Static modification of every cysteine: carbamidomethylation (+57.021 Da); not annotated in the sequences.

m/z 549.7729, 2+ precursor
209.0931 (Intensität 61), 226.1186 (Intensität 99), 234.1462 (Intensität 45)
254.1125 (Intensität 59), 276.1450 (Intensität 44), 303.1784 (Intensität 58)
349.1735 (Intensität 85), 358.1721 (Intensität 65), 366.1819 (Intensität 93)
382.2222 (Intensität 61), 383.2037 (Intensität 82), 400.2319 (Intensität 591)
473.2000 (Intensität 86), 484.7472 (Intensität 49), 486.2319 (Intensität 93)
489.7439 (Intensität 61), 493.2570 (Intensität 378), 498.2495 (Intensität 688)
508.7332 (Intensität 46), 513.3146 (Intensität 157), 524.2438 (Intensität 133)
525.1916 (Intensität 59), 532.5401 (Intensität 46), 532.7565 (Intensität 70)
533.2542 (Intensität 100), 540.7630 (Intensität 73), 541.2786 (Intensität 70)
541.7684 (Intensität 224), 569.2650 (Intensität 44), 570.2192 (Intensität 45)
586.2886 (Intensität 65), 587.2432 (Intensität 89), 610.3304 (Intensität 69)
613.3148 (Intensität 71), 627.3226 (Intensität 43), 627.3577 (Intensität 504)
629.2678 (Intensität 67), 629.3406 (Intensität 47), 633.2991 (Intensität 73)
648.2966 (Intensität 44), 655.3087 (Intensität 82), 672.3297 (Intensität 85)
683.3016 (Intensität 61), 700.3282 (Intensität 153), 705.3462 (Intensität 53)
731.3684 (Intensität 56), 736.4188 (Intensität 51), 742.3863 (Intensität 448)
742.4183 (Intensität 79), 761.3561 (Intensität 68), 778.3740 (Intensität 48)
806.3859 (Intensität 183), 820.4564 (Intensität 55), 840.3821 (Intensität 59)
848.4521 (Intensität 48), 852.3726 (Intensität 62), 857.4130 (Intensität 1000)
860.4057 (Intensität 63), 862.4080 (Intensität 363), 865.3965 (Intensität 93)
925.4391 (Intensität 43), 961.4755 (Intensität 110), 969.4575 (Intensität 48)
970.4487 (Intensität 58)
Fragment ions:
234.1462,y2
349.1735,y3
486.2319,y4
633.2991,y5
761.3561,y6
862.4080,y7
961.4755,y8
613.3148,b5
865.3965,b7
540.7630,prec-18^2
Likeliest peptide: HVTQFHDSK
Assignment confidence: fairly confident, 90%
Modified residues: none; Molecular formula: C48H71N15O15; Theoretical neutral mass: 1097.5254 Da; Intensity explained: 13%; Bond coverage: 7 of 8; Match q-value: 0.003; Cleavage: one end was not made by the enzyme; Residues the ladder does not order: S8-K9

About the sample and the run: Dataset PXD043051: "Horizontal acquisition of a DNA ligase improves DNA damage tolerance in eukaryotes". Taxonomy: Adineta vaga. Sample conditions: material: whole animal soluble protein extract. The peptides come from proteins digested with trypsin. Data were collected on timsTOF Pro.